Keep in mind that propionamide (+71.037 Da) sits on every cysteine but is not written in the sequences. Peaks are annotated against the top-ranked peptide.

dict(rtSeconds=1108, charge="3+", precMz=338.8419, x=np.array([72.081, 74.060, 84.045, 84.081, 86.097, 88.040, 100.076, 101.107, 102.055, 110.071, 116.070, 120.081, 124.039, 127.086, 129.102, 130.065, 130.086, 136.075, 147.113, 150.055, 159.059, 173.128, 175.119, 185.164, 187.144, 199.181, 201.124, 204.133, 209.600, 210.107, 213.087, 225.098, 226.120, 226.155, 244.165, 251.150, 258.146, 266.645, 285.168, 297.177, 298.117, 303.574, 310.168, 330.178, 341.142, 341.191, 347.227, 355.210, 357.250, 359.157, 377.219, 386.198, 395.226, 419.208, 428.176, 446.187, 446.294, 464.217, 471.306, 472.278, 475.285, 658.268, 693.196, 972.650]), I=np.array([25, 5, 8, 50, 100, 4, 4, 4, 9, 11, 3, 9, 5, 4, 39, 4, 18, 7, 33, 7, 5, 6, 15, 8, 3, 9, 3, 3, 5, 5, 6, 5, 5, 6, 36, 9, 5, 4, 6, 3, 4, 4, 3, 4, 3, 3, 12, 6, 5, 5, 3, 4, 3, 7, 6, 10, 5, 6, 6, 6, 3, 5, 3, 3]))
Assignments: 86.10 imm. L/I | 84.08 imm. K-NH3 | 129.10 y(1)-H2O | 244.17 y(2) | 147.11 y(1) | 130.09 y(1)-NH3 | 446.19 b(4) | 472.28 y(4) | 285.17 y(5)++ | 428.18 b(4)-H2O | 213.09 internal PD | 226.16 y(2)-H2O | 226.12 b(2)-H2O | 357.25 y(3) | 658.27 b(6) | 359.16 b(3) | 74.06 y(1)++ | 88.04 imm. D | 101.11 a(1) | 386.20 y(7)++ | 341.14 b(3)-H2O
Match: KDDSPDLPK (0.99)
Precursor mass error: +0.9 ppm; Explained intensity: 58%; Bonds covered: 7 of 8; Protein's organism: Bos taurus; Precursor neutral mass: 1013.504 Da; Termini: one end was not made by the enzyme; Order taken from the database: K1-D2

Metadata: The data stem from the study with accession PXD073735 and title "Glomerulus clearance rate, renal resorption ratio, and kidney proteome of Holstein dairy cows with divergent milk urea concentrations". Biological source: Bos taurus. Experimental condition: strain: German Holstein; material: kidney cortex and medulla; medium: total mixed ration, 15% crude protein. Enzyme used for proteolysis: trypsin. Acquired on Q Exactive HF.